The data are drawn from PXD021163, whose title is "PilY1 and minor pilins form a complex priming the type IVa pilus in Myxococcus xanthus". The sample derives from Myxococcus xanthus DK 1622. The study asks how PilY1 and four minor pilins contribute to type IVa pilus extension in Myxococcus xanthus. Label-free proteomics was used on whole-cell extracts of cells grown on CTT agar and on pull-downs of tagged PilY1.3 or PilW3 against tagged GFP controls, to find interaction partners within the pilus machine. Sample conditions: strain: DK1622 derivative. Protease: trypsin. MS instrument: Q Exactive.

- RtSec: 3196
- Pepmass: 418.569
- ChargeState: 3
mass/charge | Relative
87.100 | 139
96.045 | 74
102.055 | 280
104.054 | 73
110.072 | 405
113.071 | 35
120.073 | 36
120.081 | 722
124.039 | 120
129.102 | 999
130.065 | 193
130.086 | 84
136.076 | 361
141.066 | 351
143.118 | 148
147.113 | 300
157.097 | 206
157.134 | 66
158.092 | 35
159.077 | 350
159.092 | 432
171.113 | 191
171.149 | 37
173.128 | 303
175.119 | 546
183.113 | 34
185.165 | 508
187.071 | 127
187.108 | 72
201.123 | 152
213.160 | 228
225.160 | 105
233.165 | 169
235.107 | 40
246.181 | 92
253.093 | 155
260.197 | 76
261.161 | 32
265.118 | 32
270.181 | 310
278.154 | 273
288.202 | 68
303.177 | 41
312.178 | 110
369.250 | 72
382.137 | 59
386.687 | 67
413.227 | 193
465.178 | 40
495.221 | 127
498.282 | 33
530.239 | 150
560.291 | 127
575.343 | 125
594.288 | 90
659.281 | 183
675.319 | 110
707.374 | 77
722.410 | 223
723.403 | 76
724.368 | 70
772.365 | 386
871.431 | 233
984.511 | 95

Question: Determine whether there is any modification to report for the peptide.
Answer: None to report.

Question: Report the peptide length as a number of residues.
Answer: 11 residues long.

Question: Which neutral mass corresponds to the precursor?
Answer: 1252.685 Da, where the mass equals 3 times (m/z − 1.00728).

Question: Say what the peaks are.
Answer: imm. E = 102.06, imm. M = 104.05, imm. H = 110.07, y1-H2O = 129.10, y1-NH3 = 130.09, a2 = 143.12, y1 = 147.11, b2 = 171.11, b3 = 270.18, y2 = 278.15, internal GVLV = 369.25, internal EHD = 382.14, y6++ = 386.69, internal IEHD = 495.22, y4 = 530.24, y5 = 659.28, y6 = 772.37, y7 = 871.43, y8 = 984.51

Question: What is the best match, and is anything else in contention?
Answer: LGVLVIEHDMK
Reliability: confident, 99%
Alternative assignments: none close

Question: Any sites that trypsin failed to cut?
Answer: No, none.

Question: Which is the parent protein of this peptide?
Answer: Branched chain amino acid ABC transporter, ATP-binding protein (livG, Q1CXU4), residues 235 to 245.